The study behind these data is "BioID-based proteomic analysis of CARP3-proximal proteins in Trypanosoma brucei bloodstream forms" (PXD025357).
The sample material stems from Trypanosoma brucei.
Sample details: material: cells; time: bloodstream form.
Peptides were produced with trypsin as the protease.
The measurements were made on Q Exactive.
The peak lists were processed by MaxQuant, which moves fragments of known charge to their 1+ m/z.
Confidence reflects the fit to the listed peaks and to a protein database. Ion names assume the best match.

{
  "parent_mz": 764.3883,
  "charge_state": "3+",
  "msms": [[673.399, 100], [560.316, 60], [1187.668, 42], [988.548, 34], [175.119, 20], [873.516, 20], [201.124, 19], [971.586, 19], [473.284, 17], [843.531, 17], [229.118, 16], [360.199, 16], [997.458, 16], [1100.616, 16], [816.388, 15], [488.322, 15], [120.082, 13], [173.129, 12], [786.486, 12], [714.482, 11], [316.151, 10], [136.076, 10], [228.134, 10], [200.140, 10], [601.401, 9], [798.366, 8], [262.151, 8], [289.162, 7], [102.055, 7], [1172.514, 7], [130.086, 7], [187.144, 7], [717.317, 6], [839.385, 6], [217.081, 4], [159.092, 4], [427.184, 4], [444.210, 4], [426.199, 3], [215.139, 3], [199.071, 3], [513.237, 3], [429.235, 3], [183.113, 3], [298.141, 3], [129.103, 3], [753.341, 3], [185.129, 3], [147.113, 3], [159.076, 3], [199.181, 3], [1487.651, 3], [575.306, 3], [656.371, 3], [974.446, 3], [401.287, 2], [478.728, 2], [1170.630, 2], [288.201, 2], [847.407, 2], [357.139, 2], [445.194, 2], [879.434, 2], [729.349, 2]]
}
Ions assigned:
175.119,y1
289.162,y2
360.199,y3
473.284,y4
560.316,y5
673.399,y6
786.486,y7
873.516,y8
988.548,y9
444.210,b5
717.317,b7
816.388,b8
656.371,y6-NH3
426.199,b5-H2O
513.237,b6-H2O
1172.514,b12-H2O
1487.651,b15-H2O
159.076,int(AS)
173.129,int(SL-CO)
183.113,int(SL-H2O)
185.129,int(LA)
199.071,int(ES-H2O)
201.124,int(SL)
217.081,int(ES)
229.118,int(LD)
298.141,int(SLD-H2O)
316.151,int(SLD)
429.235,int(LDSI)
445.194,int(ESLD)
102.055,imm E
159.092,imm W
Suggested sequence: SPSTASWVSAESLDSIISLANR
Probability correct: 99%
Chemical formula: C98H159N27O36; Calculated mass: 2290.1441 Da; Error: -0.5 ppm; From protein: Choline/ethanolamine kinase, putative (Tb05.28F8.30, Q57W59); Species: Trypanosoma brucei; Measured neutral mass: 2290.143 Da; Order not shown by the fragments: S1-A5, S6-W7, S9-L13